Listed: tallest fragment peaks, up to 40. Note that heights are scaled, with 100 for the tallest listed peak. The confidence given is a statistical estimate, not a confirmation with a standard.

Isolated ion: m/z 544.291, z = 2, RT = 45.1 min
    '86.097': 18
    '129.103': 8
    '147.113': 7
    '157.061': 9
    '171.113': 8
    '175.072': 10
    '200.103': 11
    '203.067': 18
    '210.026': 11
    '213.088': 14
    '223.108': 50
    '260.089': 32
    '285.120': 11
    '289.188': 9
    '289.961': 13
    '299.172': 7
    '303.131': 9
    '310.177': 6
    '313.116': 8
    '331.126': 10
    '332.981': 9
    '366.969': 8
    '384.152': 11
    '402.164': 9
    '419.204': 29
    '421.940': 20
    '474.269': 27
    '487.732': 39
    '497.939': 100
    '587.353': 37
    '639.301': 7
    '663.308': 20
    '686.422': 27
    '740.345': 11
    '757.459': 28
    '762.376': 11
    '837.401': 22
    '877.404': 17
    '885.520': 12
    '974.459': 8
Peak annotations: y1+ = 147.11, y3+ = 289.19, y5+ = 474.27, y6+ = 587.35, y7+ = 686.42, y8+ = 757.46, y10+ = 885.52, b2+ = 203.07, b3+ = 260.09, b4+ = 331.13, b5+ = 402.16, y1-H2O+ = 129.10, b4-H2O+ = 313.12, b5-H2O+ = 384.15, a2+ = 175.07, a4+ = 303.13, GAA internal = 200.10, LGQ internal = 299.17, immonium L/I = 86.10
Candidate: SDGAAVLGQAAK
Estimated probability: 99%
Alternative assignments: nothing close
Molecular formula: C45H78N14O17; Matched intensity: 41%; Backbone bonds with an ion: 8 of 11

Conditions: Proteolysis was carried out with trypsin. These spectra were measured on Q Exactive.